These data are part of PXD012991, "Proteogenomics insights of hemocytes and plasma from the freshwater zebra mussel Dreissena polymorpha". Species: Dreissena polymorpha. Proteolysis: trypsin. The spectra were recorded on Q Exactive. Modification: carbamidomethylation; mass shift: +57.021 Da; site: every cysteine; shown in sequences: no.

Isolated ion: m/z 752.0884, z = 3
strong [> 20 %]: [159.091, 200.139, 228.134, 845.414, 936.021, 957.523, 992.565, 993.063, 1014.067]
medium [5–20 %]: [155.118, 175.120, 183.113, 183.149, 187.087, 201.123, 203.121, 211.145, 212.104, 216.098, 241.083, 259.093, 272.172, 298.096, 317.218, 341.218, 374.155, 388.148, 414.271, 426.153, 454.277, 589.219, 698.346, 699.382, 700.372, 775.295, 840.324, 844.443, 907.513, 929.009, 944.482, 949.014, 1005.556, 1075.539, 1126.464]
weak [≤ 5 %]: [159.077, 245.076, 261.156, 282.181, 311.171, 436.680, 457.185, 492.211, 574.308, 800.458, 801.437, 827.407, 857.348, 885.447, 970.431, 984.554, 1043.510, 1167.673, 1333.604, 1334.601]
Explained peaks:
ion	m/z
y1 +R	175.120
y2 +P	272.172
y6	844.443
y7 +I	957.523
y9 +PI	1167.673
y12++ +FRE	800.458
y15++ +GTV	929.009
y17++ +LG	1014.067
b2 +NI	228.134
b3 +L	341.218
y6-NH3	827.407
y16-NH3++	949.014
y17-NH3++	1005.556
a2	200.139
internal GGT	216.098
Top candidate: NILGGTVFREPIICQK[Carbamyl]IPR
Confidence: more likely than not, 65%
Also possible: anything else (less likely, 35%)